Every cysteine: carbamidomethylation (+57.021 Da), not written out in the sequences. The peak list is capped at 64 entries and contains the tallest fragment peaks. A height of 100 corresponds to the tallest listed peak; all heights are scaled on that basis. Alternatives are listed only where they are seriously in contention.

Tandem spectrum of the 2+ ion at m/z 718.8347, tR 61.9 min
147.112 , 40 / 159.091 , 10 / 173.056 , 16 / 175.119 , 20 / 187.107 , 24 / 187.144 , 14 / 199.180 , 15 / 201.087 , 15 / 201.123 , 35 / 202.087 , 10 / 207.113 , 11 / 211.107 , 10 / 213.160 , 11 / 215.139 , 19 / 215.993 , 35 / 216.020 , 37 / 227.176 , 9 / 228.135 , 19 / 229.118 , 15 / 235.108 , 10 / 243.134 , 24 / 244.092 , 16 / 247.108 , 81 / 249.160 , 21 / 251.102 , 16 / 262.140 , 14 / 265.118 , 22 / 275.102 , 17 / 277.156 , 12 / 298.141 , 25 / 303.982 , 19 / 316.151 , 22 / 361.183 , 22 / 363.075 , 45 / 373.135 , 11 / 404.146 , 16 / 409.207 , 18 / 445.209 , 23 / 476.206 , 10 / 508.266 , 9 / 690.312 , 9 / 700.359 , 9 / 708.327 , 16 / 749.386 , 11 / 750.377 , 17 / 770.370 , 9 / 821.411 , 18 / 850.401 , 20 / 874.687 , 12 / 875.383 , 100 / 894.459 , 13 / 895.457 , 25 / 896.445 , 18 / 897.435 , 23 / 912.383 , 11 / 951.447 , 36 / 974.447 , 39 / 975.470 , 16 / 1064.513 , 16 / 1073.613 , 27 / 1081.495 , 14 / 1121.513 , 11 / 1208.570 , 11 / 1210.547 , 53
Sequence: DLSFVGQDVDGER
Confidence in the match: high, 99%
Calculated mass: 1435.6579 Da
Precursor mass error: -2.1 ppm
Bonds covered: 8 of 12
Stretches of unproven order: D1-L2, G6-Q7, D8-V9, G11-E12
Interpreted peaks: y_1 = 175.12 | a_2 = 201.12 | b_2-H2O = 211.11 | b_2 = 229.12 | b_3-H2O = 298.14 | b_3 = 316.15 | y_3 = 361.18 | b_4-H2O = 445.21 | y_4 = 476.21 | y_6 = 690.31 | y_8 = 875.38 | y_9 = 974.45 | y_10 = 1121.51 | y_11 = 1208.57

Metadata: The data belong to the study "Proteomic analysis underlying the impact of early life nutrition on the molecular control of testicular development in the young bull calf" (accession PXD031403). Sample from Bos taurus. Conditions of this sample: material: testes parenchyma. The digestion used trypsin. The fragmentation method was HCD, and the measurements were made on Q Exactive.